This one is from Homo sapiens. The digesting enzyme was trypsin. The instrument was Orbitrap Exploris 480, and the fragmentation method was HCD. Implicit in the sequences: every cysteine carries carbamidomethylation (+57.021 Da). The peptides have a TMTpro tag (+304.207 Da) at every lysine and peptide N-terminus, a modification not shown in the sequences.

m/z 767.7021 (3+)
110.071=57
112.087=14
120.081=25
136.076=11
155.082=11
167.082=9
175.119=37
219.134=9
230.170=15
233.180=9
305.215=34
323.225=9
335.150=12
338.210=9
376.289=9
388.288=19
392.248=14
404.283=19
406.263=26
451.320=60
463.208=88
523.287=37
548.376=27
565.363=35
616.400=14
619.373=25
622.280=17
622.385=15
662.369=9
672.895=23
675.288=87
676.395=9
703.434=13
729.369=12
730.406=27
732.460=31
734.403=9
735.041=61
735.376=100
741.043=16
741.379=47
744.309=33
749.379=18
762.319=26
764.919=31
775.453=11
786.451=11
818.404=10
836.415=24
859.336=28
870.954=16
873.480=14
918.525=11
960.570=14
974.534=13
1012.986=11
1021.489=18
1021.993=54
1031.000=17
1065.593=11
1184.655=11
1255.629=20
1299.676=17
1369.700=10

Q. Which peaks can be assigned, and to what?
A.
immonium R-17	112.087
y1	175.119
intact tag	305.215
y2	335.150
a1	376.289
b1	404.283
y3	463.208
b4	619.373
y10-98^2+	622.280
b10^2+	672.895
y5	675.288
b11^2+	730.406
b5	732.460
precursor-98^3+	735.041
precursor-98^3+ isotope	735.376
y6-98	744.309
b12-98^2+	764.919
y7-98	859.336
b14-98^2+	870.954
b7	960.570

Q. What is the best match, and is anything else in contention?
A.
1) VTGGLLDRLDDS[Phospho]PDQCR | 99%

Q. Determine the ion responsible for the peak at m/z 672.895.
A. What appears at m/z 672.895 is b10^2+, namely the first 10 residues (VTGGLLDRLD), charge 2+.

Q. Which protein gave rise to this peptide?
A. Ankyrin-3 (ANK3, Q12955), residues 4218 to 4234.

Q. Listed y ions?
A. y1, y2, y3 and y5.

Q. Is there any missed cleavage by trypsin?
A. The enzyme failed to cut after R8, giving a count of 1.